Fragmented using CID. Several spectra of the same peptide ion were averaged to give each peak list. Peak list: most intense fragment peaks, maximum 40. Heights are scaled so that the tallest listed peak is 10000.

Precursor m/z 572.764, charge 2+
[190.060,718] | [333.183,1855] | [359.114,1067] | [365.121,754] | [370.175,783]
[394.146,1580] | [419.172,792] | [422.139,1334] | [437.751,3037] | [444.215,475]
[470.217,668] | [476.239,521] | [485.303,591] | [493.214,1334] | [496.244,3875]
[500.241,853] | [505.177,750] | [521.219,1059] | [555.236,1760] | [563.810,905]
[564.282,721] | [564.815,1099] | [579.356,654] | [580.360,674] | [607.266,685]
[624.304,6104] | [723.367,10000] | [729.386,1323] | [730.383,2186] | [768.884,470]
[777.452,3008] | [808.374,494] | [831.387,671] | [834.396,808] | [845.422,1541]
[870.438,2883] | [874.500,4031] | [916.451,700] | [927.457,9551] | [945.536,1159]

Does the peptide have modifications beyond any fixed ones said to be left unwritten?
Yes, the peptide is modified: carbamidomethylation on C2.

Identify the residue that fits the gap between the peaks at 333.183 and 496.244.
A gap of 163.061 fits tyrosine (Y), residue mass 163.063.

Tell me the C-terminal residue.
R, arginine.

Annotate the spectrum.
y3 (333.18); y4 (496.24); y5 (624.30); y6 (723.37); y7 (870.44); y8 (927.46); b4 (422.14); b5 (521.22); y5-NH3 (607.27); a2 (190.06); a4 (394.15); a5 (493.21); internal-C(+57.02)GF (365.12)

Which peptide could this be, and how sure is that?
GC(+57.02)GFVQYASR
Confidence: almost certain, 99%

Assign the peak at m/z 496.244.
The identity of the m/z 496.244 peak is y4: the last 4 residues (YASR), charge 1+.